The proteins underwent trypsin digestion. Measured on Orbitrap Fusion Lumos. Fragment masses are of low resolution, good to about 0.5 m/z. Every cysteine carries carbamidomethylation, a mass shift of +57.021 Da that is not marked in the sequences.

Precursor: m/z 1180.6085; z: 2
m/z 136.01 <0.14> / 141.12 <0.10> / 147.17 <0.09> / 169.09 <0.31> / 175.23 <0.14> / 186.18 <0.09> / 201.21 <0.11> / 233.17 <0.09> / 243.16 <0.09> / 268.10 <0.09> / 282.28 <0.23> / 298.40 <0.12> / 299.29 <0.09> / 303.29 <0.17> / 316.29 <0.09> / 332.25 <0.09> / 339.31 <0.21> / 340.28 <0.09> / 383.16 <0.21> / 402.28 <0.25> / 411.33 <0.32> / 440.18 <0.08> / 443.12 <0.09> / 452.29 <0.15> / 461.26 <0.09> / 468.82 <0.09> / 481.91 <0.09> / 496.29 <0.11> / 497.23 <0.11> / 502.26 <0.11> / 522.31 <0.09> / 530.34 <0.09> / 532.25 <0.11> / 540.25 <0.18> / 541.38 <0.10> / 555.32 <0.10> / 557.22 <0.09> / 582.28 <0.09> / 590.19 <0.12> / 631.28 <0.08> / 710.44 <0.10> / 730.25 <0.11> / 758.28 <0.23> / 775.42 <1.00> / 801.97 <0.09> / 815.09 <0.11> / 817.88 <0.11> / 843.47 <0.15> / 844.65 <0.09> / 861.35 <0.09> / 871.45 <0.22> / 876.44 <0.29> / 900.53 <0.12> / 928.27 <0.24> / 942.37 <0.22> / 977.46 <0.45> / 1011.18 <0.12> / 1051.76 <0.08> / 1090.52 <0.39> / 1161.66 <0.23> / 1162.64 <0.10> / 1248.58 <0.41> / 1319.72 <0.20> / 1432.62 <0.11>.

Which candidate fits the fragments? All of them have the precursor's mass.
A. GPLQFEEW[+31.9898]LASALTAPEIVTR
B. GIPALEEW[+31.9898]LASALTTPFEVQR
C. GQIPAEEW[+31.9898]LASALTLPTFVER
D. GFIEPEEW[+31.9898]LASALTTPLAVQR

B = GIPALEEW[+31.9898]LASALTTPFEVQR. Totals of matched b and y ions: 3 for A, 17 for B, 4 for C and 5 for D.

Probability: 90%
Assigned peaks: y6+ = 775.42, y8+ = 977.46, y11+ = 1248.58, y9+ = 1090.52, y7+ = 876.44, y3+ = 402.28, b8+ = 928.27, y10+ = 1161.66, b4+ = 339.31, y12+ = 1319.72, y2+ = 303.29, b5+ = 452.29, y1+ = 175.23, a8+ = 900.53, y13+ = 1432.62, b7+ = 710.44, y10+ M+1 = 1162.64, b3+ = 268.10